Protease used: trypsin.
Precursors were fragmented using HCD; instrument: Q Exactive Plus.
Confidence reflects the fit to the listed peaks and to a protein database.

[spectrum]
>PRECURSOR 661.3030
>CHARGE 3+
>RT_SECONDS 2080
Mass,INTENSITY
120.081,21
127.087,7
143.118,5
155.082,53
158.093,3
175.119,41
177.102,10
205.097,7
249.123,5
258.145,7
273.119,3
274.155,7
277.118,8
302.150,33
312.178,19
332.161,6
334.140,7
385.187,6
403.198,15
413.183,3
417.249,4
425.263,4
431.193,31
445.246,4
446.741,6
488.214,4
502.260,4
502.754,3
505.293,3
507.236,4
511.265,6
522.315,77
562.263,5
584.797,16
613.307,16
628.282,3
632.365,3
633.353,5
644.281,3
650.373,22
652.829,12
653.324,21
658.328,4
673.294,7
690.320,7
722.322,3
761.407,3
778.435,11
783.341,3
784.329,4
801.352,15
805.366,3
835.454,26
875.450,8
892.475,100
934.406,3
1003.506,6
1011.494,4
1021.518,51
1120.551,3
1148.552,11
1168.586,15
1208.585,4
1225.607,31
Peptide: ASNAGGVAVSGLEM(+15.99)SQNAM(+15.99)R - 90%
PTMs: oxidation on M14 and oxidation on M19
Chemical formula: C77H132N26O31S2
Error: -6.1 ppm
Share of listed intensity explained: 8%
Cleavages seen: 4 of 19
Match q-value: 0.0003
Neutral mass: 1980.887 Da
Assigned peaks:
158.09  y(1)-NH3
175.12  y(1)
273.12  b(3)
507.24  y(4)
658.33  y(6)-CH4SO
722.32  y(6)
805.37  y(7)-CH4SO
934.41  y(8)-CH4SO